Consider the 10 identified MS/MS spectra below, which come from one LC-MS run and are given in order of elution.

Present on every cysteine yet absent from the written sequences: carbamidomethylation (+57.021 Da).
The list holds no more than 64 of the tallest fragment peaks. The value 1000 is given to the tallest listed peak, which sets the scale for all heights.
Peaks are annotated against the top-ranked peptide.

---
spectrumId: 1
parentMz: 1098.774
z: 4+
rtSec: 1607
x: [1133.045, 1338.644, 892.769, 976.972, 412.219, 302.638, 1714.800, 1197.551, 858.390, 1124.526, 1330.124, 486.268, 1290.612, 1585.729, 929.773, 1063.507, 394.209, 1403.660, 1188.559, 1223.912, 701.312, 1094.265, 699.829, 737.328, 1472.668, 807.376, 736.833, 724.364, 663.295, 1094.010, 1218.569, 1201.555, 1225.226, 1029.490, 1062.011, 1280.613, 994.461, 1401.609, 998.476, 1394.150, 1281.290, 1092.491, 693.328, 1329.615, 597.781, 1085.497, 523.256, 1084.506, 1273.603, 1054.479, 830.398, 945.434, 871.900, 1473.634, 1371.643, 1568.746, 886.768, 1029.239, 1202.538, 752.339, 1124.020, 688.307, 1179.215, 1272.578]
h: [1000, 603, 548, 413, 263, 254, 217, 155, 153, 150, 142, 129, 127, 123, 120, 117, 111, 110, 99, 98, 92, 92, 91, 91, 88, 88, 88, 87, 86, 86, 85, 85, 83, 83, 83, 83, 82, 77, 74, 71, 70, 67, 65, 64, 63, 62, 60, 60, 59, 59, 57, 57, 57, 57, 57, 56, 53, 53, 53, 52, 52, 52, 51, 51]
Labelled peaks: y4 = 486.268 | y12++ = 699.829 | y14++ = 807.376 | y15++ = 871.900 | y17++ = 976.972 | y19++ = 1084.506 | y20++ = 1133.045 | y21++ = 1197.551 | y24++ = 1338.644 | y24+++ = 892.769 | y33+++ = 1223.912 | y35+++ = 1280.613 | b8 = 858.390 | b9 = 945.434 | b11 = 1201.555 | b12 = 1272.578 | b13 = 1401.609 | b13++ = 701.312 | b14 = 1472.668 | b14++ = 736.833 | b15 = 1585.729 | b16 = 1714.800 | b20++ = 1063.507 | y20-H2O++ = 1124.020 | y20-NH3++ = 1124.526 | y21-H2O++ = 1188.559 | y24-H2O++ = 1329.615 | y24-NH3++ = 1330.124 | y25-H2O++ = 1394.150 | b15-NH3 = 1568.746 | b20-H2O++ = 1054.479 | a8 = 830.398 | precursor-NH3++++ = 1094.010 | internal EPGK = 412.219 | b14++ isotope = 737.328 | precursor-NH3++++ isotope = 1094.265
Ranked matches:
1) FMGSQGIHSQQAEAIEPGKEPSQPIETNPEEEQGSRPVDR selected as M+2 (confidence 0.90)

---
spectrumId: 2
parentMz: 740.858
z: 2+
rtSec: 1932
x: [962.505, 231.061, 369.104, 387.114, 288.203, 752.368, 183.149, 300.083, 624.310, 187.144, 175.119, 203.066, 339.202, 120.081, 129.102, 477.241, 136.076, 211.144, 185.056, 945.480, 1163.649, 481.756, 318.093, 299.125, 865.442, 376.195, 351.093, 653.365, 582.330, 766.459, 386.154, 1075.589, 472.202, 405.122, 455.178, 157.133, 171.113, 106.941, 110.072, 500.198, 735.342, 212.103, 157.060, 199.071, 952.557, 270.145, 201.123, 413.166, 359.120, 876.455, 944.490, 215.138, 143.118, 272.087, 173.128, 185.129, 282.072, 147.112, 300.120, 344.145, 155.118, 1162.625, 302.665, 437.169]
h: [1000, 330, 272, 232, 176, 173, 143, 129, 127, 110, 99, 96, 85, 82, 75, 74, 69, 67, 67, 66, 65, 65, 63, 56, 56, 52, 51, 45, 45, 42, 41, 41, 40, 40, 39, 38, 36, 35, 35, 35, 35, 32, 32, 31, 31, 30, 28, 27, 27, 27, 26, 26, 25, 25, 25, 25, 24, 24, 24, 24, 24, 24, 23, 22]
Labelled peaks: y1 = 175.119 | y3 = 376.195 | y4 = 477.241 | y5 = 624.310 | y6 = 752.368 | y8 = 962.505 | y8++ = 481.756 | y9 = 1075.589 | y10 = 1162.625 | b2 = 231.061 | b3 = 318.093 | b4 = 405.122 | y6-NH3 = 735.342 | y8-H2O = 944.490 | y8-NH3 = 945.480 | b3-H2O = 300.083 | b4-H2O = 387.114 | b5-H2O = 500.198 | a2 = 203.066 | internal SL-CO = 173.128 | internal LP-CO = 183.149 | internal SL = 201.123 | internal LP = 211.144 | internal PIQ = 339.202 | F immonium = 120.081
Ranked matches:
1) DDSSLPIQFTSNR selected as M+1 (confidence 0.99)

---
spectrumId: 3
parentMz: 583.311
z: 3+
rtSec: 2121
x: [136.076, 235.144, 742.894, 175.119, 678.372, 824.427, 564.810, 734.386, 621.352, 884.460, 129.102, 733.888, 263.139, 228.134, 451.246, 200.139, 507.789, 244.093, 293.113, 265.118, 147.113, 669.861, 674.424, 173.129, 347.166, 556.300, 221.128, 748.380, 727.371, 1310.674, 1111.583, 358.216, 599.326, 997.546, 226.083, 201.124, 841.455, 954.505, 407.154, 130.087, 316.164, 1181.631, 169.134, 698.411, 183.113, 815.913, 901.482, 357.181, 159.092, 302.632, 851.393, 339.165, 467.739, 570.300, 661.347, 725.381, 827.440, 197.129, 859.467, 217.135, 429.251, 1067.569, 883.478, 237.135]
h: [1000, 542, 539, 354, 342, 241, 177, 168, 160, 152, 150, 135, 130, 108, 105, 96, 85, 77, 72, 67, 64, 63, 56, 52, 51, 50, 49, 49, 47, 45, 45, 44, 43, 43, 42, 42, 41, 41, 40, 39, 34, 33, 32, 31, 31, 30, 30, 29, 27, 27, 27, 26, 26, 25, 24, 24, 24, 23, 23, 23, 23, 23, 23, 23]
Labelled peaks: y1 = 175.119 | y3 = 347.166 | y6++ = 358.216 | y8 = 901.482 | y8++ = 451.246 | y9++ = 507.789 | y10++ = 564.810 | y11++ = 621.352 | y12++ = 678.372 | y13++ = 742.894 | y14++ = 824.427 | b2 = 263.139 | y5-NH3 = 599.326 | y7-NH3 = 827.440 | y8-H2O = 883.478 | y8-NH3 = 884.460 | y9-NH3 = 997.546 | y10-NH3 = 1111.583 | y10-NH3++ = 556.300 | y12-NH3++ = 669.861 | y13-H2O++ = 733.888 | y13-NH3++ = 734.386 | y14-NH3++ = 815.913 | a2 = 235.144 | internal NL-CO = 200.139 | internal EN-H2O = 226.083 | internal NL = 228.134 | internal EN = 244.093 | internal YE-CO = 265.118 | internal YE = 293.113 | internal YEN = 407.154 | Y immonium = 136.076
Ranked matches:
1) VYENLNIGEVLRGDR selected as M+1 (confidence 0.99)

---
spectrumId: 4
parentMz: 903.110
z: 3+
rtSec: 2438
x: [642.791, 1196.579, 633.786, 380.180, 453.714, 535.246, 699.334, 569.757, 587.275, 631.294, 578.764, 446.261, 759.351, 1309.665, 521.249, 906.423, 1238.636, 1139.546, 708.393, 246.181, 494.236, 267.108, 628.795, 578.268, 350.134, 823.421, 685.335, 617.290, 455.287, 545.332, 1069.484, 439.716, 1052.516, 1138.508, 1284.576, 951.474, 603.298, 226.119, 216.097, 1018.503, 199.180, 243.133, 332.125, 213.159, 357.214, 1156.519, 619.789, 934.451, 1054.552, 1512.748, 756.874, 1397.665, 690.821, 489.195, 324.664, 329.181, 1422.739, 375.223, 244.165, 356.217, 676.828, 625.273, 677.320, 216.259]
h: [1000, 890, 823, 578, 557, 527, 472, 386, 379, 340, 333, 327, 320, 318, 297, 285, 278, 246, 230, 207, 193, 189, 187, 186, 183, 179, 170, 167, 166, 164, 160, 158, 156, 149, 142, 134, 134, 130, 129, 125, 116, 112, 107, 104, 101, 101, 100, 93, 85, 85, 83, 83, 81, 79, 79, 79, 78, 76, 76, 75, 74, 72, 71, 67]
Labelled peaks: y2 = 246.181 | y3 = 375.223 | y4 = 446.261 | y5 = 545.332 | y6 = 708.393 | y7 = 823.421 | y8 = 951.474 | y9 = 1052.516 | y11 = 1196.579 | y12 = 1309.665 | y13 = 1422.739 | b2 = 267.108 | b4 = 494.236 | b5 = 631.294 | b6 = 759.351 | b6++ = 380.180 | b7 = 906.423 | b7++ = 453.714 | b8 = 1069.484 | b8++ = 535.246 | b9 = 1156.519 | b9++ = 578.764 | b10 = 1284.576 | b10++ = 642.791 | b11 = 1397.665 | b11++ = 699.334 | y3-H2O = 357.214 | y8-NH3 = 934.451 | b9-H2O = 1138.508 | b9-H2O++ = 569.757 | b10-H2O++ = 633.786 | b11-NH3++ = 690.821 | a5 = 603.298 | internal SQ = 216.097 | internal SQL = 329.181
Ranked matches:
1) HENLHQFYSQLIGSTQDYVAEVK selected as M+1 (confidence 0.99)

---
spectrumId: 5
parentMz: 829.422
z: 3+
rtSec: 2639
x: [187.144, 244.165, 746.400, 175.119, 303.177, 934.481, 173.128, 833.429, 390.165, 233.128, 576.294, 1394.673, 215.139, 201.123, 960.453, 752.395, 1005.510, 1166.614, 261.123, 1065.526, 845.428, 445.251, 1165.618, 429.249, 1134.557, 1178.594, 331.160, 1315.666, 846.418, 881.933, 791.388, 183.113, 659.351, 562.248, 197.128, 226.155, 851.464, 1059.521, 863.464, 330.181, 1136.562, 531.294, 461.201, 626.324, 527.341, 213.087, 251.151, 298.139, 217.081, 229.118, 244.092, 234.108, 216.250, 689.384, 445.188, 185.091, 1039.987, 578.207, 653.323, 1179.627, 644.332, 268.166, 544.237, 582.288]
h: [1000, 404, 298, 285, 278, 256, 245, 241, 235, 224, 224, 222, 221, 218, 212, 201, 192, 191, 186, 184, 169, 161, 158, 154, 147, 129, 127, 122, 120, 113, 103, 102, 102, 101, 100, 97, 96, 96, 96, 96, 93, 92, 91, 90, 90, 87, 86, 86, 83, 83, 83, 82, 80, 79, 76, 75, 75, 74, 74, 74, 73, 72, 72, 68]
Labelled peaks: y1 = 175.119 | y4 = 445.251 | y5 = 576.294 | y6 = 689.384 | y7 = 746.400 | y8 = 833.429 | y9 = 934.481 | y10 = 1005.510 | y11 = 1134.557 | y13 = 1394.673 | b6 = 644.332 | b7 = 791.388 | b6-H2O = 626.324 | internal PYE = 390.165 | internal PYEA = 461.201 | internal PYEAT = 562.248
Ranked matches:
1) VSNETIFVTVPYEATSGIMGVNR selected as M+2 (confidence 0.99)

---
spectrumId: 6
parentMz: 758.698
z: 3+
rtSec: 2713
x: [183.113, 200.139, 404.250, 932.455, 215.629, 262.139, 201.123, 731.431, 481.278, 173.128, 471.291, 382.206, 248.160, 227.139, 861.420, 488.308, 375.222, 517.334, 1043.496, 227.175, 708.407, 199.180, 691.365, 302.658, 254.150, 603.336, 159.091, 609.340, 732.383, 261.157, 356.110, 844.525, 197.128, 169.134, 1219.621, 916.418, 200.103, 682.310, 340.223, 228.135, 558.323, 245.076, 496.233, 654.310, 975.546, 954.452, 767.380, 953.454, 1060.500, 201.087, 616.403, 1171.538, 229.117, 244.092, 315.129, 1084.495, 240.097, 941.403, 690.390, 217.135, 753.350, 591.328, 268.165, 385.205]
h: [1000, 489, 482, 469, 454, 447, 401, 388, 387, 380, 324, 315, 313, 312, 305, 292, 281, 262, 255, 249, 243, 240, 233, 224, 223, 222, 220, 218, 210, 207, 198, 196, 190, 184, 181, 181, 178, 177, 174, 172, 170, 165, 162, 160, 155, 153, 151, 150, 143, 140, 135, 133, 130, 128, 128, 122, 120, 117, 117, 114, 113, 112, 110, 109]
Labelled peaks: y2 = 262.139 | y3 = 375.222 | y4 = 488.308 | y5 = 603.336 | y6 = 732.383 | y7 = 861.420 | y8 = 932.455 | y9 = 1060.500 | y12++ = 753.350 | b2 = 201.123 | b7 = 767.380 | b8 = 953.454 | b9 = 1084.495 | y9-NH3 = 1043.496 | y10-NH3 = 1171.538 | b2-H2O = 183.113 | b3-H2O = 254.150 | a2 = 173.128 | internal PFHN = 496.233 | internal PFHNW = 682.310 | W immonium = 159.091 | b8 isotope = 954.452
Ranked matches:
1) LSAPFHNWMQQAEEDLLDK selected as M+2 (confidence 0.99)

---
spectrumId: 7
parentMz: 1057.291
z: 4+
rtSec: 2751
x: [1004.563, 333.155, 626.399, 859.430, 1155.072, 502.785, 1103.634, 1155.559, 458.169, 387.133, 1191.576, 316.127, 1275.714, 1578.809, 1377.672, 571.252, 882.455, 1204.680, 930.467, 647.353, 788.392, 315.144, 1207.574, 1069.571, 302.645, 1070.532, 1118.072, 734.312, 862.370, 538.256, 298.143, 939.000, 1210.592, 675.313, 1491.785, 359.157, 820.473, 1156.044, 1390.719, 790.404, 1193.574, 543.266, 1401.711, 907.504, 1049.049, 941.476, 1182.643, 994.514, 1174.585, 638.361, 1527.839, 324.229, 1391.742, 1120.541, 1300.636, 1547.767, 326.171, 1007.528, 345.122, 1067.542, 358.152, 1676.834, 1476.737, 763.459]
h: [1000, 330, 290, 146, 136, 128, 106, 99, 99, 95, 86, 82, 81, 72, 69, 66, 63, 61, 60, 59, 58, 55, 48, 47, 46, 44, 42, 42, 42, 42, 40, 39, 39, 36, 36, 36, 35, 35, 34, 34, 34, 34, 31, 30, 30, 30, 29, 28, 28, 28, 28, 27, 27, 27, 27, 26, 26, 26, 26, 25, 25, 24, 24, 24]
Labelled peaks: y6 = 626.399 | y7 = 763.459 | y8 = 820.473 | y9 = 907.504 | y10 = 1004.563 | y10++ = 502.785 | y11 = 1103.634 | y12 = 1204.680 | y13 = 1275.714 | y13++ = 638.361 | y15 = 1491.785 | y16 = 1578.809 | y18++ = 882.455 | y19++ = 939.000 | y21++ = 1067.542 | y22++ = 1118.072 | b3 = 333.155 | b10 = 1120.541 | b11 = 1191.576 | b13 = 1401.711 | b21++ = 1174.585 | y20-NH3++ = 994.514 | b3-H2O = 315.144 | b3-NH3 = 316.127 | internal PIL = 324.229 | internal PEV = 326.171 | internal TEQ = 359.157 | internal PEVHLA = 647.353 | internal PDPEVH = 675.313
Ranked matches:
1) NFAPDPEVHLAPILCTTLTEQLNASTDATVPSGHPAGLLR selected as M+2 (confidence 0.90)

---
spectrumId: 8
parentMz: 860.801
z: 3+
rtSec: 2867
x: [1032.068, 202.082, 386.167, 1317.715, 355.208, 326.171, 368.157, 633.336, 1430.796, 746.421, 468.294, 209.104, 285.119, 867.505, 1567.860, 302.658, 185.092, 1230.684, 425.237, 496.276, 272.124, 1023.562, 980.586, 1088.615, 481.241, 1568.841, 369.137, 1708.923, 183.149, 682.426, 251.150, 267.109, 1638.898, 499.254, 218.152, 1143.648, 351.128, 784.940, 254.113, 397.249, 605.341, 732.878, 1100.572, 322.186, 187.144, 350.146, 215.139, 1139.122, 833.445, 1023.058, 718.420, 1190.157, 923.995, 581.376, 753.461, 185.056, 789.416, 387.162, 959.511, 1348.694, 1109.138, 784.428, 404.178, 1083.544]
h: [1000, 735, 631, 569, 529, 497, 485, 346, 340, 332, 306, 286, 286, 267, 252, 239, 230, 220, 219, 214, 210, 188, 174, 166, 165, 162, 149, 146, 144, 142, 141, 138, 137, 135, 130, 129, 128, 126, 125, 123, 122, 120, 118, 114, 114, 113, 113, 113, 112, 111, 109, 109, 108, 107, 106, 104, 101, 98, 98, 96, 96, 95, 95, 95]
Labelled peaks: y2 = 218.152 | y3 = 355.208 | y4 = 468.294 | y5 = 581.376 | y6 = 682.426 | y7 = 753.461 | y8 = 867.505 | y9 = 980.586 | y10 = 1143.648 | y11 = 1230.684 | y12 = 1317.715 | y13 = 1430.796 | y14 = 1567.860 | y14++ = 784.428 | y15 = 1638.898 | y19++ = 1032.068 | y20++ = 1088.615 | y21++ = 1139.122 | b2 = 202.082 | b4 = 404.178 | y19-H2O++ = 1023.058 | y19-NH3++ = 1023.562 | b2-NH3 = 185.056 | b3-H2O = 285.119 | b4-H2O = 386.167 | b5-H2O = 499.254 | internal TL-CO = 187.144 | internal AH = 209.104 | internal TL = 215.139 | internal HL = 251.150 | internal AHL = 322.186 | internal PLD = 326.171 | internal PLDV = 425.237 | internal PLDVA = 496.276 | internal PLDVAH = 633.336
Ranked matches:
1) NSTTLPLDVAHLSSYLNATLLHAK selected as M+1 (confidence 0.99)

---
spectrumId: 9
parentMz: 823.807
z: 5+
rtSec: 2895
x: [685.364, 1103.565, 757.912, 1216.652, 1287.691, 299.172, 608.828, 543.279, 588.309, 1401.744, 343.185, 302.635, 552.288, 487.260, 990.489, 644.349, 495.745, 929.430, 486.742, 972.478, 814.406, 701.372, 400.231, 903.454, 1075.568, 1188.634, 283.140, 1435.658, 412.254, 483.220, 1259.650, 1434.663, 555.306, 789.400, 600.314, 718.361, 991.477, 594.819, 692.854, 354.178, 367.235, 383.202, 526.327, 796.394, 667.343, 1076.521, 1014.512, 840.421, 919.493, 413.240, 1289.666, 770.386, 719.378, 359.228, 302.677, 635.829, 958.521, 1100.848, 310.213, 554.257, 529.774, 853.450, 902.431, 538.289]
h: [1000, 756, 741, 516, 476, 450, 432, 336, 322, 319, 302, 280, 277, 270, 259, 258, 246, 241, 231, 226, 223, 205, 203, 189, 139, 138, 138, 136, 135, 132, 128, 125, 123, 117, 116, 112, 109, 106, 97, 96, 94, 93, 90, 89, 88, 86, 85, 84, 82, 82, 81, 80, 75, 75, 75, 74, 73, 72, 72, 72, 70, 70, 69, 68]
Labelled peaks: y3 = 400.231 | y4 = 487.260 | y5 = 588.309 | y6 = 685.364 | y6++ = 343.185 | y7 = 814.406 | y8 = 929.430 | y12 = 1434.663 | b3 = 283.140 | b4 = 354.178 | b5 = 483.220 | b6 = 554.257 | y3-NH3 = 383.202 | y7-H2O = 796.394 | b19-H2O++ = 991.477 | y12 isotope = 1435.658
Ranked matches:
1) APNAEASKPSEDADFLKDILSLGAHTPNFFDEPTSPQR selected as M+2 (confidence 0.85)

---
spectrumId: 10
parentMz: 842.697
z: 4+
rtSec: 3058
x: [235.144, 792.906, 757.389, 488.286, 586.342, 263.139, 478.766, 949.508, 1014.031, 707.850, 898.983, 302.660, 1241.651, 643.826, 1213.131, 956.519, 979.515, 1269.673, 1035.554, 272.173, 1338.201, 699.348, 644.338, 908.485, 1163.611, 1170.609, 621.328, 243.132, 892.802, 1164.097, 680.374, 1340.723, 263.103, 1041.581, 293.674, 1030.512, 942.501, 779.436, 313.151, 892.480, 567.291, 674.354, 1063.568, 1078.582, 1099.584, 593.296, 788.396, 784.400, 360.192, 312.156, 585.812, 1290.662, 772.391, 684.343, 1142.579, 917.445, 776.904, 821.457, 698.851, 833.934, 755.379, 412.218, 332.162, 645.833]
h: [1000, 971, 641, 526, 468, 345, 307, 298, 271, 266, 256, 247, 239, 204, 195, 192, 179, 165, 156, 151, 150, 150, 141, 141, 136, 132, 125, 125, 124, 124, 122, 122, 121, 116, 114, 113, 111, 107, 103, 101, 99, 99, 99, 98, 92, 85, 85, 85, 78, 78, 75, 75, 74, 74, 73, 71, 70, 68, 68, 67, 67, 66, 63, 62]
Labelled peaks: y2 = 272.173 | y5 = 586.342 | y5++ = 293.674 | y9 = 956.519 | y9++ = 478.766 | y12++ = 643.826 | y13++ = 707.850 | y14++ = 757.389 | y15++ = 792.906 | y17++ = 898.983 | y18++ = 949.508 | y19++ = 1014.031 | y20++ = 1063.568 | y22++ = 1163.611 | y23++ = 1213.131 | y24++ = 1269.673 | y25++ = 1338.201 | y25+++ = 892.480 | y30+++ = 1035.554 | b2 = 263.139 | b6 = 593.296 | b9 = 942.501 | b10 = 1041.581 | b11 = 1170.609 | b11++ = 585.812 | b12 = 1241.651 | b12++ = 621.328 | b13 = 1340.723 | y6-NH3 = 684.343 | y7-NH3 = 755.379 | y13-H2O++ = 698.851 | y13-NH3++ = 699.348 | y15-NH3++ = 784.400 | y16-NH3++ = 833.934 | b3-H2O = 332.162 | b7-H2O = 674.354 | b15-H2O++ = 776.904 | a2 = 235.144
Ranked matches:
1) YVSAATVHLVEAVETLVAVQTNDALADSARPR selected as M+1 (confidence 0.99)

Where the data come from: Sample organism: Echinococcus multilocularis. Sample details: material: metacestode vesicle tissue; method: nanoLC C18, Q Exactive, data-dependent label-free. Protein digestion was performed with trypsin. Precursors were fragmented using HCD.